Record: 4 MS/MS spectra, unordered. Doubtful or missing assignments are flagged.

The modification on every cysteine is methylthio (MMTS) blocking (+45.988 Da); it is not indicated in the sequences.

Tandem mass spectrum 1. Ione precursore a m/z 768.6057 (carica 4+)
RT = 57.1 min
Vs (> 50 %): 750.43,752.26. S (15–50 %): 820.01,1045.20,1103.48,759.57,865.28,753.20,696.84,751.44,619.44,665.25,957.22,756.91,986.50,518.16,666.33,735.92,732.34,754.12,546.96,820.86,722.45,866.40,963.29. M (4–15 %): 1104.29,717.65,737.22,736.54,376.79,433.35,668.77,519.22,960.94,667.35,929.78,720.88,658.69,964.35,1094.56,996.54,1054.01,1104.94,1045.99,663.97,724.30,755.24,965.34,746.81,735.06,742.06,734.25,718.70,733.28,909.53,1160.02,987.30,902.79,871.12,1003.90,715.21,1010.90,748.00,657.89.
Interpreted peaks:
m/z 518.16: y(4)
m/z 665.25: y(5)
m/z 752.26: y(6)
m/z 376.79: y(6)(2+)
m/z 865.28: y(7)
m/z 433.35: y(7)(2+)
m/z 960.94: b(17)(2+)
m/z 1054.01: b(19)(2+)
m/z 1103.48: b(20)(2+)
m/z 1160.02: b(21)(2+)
m/z 734.25: y(6)-H2O
m/z 1045.20: b(19)-H2O(2+)
m/z 753.20: y(6) 13C
m/z 866.40: y(7) 13C
Assignment: TLYDAELSQMQSHISDTSVVLSM(+15.99)DNNR with an M+1 precursor
Confidence: 70%
Observed mass: 3070.394 Da (M+1 peak)

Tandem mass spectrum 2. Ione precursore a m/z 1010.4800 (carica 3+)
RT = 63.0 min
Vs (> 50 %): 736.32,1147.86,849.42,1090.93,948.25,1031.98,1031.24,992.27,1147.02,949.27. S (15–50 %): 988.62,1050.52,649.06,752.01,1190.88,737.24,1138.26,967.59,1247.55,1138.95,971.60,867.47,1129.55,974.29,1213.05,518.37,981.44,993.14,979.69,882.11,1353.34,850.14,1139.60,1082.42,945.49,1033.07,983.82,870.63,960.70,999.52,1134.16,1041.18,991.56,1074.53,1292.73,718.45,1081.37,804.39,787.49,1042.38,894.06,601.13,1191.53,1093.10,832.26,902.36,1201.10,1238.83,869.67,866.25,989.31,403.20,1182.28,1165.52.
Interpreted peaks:
m/z 403.20: y(3)
m/z 518.37: y(4)
m/z 649.06: y(5)
m/z 736.32: y(6)
m/z 849.42: y(7)
m/z 869.67: y(16)(2+)
m/z 1082.42: y(20)(2+)
m/z 1138.95: y(21)(2+)
m/z 1050.52: b(9)
m/z 991.56: b(18)(2+)
m/z 1041.18: b(19)(2+)
m/z 1090.93: b(20)(2+)
m/z 1147.02: b(21)(2+)
m/z 1190.88: b(22)(2+)
m/z 832.26: y(7)-NH3
m/z 787.49: b(14)-H2O(2+)
m/z 752.01: b(13)-H2O(2+) or b(6)
m/z 948.25: y(8) or b(17)(2+)
m/z 737.24: y(6) 13C
Assignment: HLNEEELGQLQTQASDTSVVLSMDNNR with an M+1 precursor
Confidence: 90%
Modifications: none
Chemical formula: C123H202N38O49S
Share of listed intensity explained: 38%
Backbone bonds with an ion: 11 of 26
Protein's organism: Homo sapiens
Observed mass: 3028.418 Da (M+1 peak)

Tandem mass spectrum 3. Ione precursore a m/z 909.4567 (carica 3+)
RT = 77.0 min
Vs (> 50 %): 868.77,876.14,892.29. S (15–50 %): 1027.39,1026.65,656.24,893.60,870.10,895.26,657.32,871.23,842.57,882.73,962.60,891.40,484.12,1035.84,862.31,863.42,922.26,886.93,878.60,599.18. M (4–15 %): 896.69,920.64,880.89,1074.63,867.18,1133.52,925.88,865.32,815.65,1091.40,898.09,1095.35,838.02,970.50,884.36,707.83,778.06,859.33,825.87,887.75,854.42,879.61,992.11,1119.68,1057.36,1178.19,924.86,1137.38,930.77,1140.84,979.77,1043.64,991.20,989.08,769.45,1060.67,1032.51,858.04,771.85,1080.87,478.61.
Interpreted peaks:
m/z 484.12: y(4)
m/z 599.18: y(5)
m/z 656.24: y(6)
m/z 769.45: y(7)
m/z 1026.65: y(10)
m/z 1074.63: y(20)(2+)
m/z 863.42: b(8)
m/z 991.20: b(9)
Assignment: LEGDYATIQVYEETSGVTIGDPVLR with an M+1 precursor
Confidence: 80%
Close rivals: LEGDYATIQ(+0.98)VYEETSGVTIGDPVLR (10%)
Either deamidation, or the instrument picked a heavier isotope.
Protein's organism: Caenorhabditis elegans
Observed mass: 2725.348 Da (M+1 peak)

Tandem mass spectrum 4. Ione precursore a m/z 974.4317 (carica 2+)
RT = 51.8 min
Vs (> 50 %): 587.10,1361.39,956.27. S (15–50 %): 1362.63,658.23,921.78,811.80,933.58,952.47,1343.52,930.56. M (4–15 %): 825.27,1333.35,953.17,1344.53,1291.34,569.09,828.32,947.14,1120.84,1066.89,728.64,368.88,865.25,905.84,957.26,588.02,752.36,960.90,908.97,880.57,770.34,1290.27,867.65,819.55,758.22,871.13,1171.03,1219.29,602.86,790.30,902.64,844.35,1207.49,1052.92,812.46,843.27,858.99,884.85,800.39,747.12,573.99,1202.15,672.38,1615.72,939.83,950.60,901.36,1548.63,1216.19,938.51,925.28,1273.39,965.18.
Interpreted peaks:
m/z 587.10: y(6)
m/z 658.23: y(7)
m/z 844.35: y(9)
m/z 1333.35: y(13)
m/z 828.32: b(9)
m/z 1290.27: b(13)
m/z 1361.39: b(14)
m/z 569.09: y(6)-H2O
m/z 1273.39: b(13)-NH3
m/z 1343.52: b(14)-H2O
m/z 800.39: a(9)
m/z 588.02: y(6) 13C
m/z 1344.53: b(14)-H2O 13C
Assignment: GQTGGDVNVEM(+15.99)DAAPGVDLS
Confidence: 90%
Modifications: oxidation on M11
Chemical formula: C78H126N22O34S
Share of listed intensity explained: 36%
Backbone bonds with an ion: 5 of 19
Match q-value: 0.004
Protein's organism: Homo sapiens
Observed mass: 1946.849 Da
Cleavage: one end was not made by the enzyme

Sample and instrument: The study covers Caenorhabditis elegans and Homo sapiens. Anti-HA co-immunoprecipitation proteomics to find interaction partners of the membrane fluidity regulators AdipoR2 (HA-tagged, stably expressed in HEK293 cells, with or without palmitic acid) and its C. elegans homolog PAQR-2 (endogenously HA-tagged). Tagged samples were compared with untagged controls in two independent rounds per organism. Sample conditions: material: whole worms; genotype: HA::PAQR-2 (endogenous tag); extract: anti-HA immunoprecipitate; method: Orbitrap Fusion, CID ion trap. Protease for the digest: trypsin. Which fragmentation method? CID. The fragment scans are low resolution (about ±0.5 m/z).